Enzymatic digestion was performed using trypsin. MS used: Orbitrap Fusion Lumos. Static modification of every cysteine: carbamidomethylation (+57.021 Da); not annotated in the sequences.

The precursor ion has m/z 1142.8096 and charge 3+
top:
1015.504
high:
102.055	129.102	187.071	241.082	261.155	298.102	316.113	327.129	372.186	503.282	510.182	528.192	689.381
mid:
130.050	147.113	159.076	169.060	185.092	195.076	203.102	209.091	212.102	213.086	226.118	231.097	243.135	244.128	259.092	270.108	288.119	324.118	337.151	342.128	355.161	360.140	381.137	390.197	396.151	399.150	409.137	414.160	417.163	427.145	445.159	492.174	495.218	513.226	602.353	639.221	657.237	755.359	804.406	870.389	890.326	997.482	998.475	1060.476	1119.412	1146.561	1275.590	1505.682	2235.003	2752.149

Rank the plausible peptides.
#1 EGEETEGSEEDDKENDKTEEMPNDSVLENK - firm, 99%

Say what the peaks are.
102.055 = a1, 129.102 = y1-H2O, 147.113 = y1, 159.076 = a2, 169.060 = b2-H2O, 187.071 = b2, 203.102 = int ET-CO, 212.102 = int PN, 213.086 = int ET-H2O, 231.097 = int ET, 241.082 = int EE-H2O, 243.135 = y4-H2O++, 244.128 = y2-NH3, 259.092 = int EE, 261.155 = y2, 288.119 = a3, 298.102 = b3-H2O, 316.113 = b3, 327.129 = int PND, 342.128 = int EET-H2O, 360.140 = int EET, 372.186 = y3-H2O, 390.197 = y3, 414.160 = int PNDS, 417.163 = a4, 427.145 = b4-H2O, 445.159 = b4, 503.282 = y4, 513.226 = int PNDSV, 528.192 = b5-H2O, 602.353 = y5, 657.237 = b6-H2O, 689.381 = y6, 804.406 = y7, 997.482 = y9-H2O, 998.475 = y9-NH3, 1015.504 = y9, 1275.590 = y11, 1505.682 = y13, 2235.003 = y19, 2752.149 = y24

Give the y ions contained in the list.
y1, y2, y3, y4, y5, y6, y7, y9, y11, y13, y19 and y24.

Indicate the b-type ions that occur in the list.
b2, b3 and b4.